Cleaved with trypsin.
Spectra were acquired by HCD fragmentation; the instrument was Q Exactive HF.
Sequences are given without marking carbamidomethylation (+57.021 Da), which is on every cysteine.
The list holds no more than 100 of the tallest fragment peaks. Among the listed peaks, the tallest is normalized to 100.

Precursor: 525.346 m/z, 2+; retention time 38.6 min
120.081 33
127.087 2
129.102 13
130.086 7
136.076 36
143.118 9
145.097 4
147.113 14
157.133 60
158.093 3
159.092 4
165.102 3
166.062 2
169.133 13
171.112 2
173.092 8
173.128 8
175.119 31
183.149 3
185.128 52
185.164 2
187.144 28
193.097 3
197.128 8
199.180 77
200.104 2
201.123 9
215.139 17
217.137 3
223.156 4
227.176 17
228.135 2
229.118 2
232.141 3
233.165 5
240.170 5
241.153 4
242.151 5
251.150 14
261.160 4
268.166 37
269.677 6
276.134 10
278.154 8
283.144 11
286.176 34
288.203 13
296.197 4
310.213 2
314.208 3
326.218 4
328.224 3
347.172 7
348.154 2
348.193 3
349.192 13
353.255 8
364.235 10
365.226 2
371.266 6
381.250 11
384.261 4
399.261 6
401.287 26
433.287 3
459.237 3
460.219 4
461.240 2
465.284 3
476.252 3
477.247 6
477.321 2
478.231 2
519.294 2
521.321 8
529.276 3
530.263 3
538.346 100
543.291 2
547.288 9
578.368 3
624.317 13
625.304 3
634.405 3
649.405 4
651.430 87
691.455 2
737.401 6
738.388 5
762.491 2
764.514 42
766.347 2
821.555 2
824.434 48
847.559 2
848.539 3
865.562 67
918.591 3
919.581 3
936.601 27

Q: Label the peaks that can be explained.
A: [(175.119, "y1 +R"), (288.203, "y2 +L"), (401.287, "y3 +L"), (538.346, "y4 +H"), (269.677, "y4(2+)"), (651.430, "y5 +I"), (326.218, "y5(2+)"), (764.514, "y6 +L"), (865.562, "y7 +T"), (433.287, "y7(2+)"), (936.601, "y8 +A"), (185.128, "b2 +LA"), (286.176, "b3 +T"), (399.261, "b4 +L"), (649.405, "b6 +IH"), (762.491, "b7 +L"), (158.093, "y1-NH3"), (384.261, "y3-NH3"), (521.321, "y4-NH3"), (261.160, "y4-NH3(2+)"), (634.405, "y5-NH3"), (847.559, "y7-H2O"), (848.539, "y7-NH3"), (918.591, "y8-H2O"), (919.581, "y8-NH3"), (268.166, "b3-H2O"), (381.250, "b4-H2O"), (157.133, "a2"), (371.266, "a4"), (145.097, "internal-AT-CO"), (173.092, "internal-AT"), (187.144, "internal-TL-CO"), (197.128, "internal-TL-H2O"), (199.180, "internal-LI-CO"), (215.139, "internal-TL"), (223.156, "internal-IH-CO"), (227.176, "internal-LI"), (251.150, "internal-IH"), (310.213, "internal-TLI-H2O"), (328.224, "internal-TLI"), (364.235, "internal-LIH"), (465.284, "internal-TLIH"), (477.321, "internal-LIHL")]

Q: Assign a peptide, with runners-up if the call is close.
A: LATLIHLLR (0.99)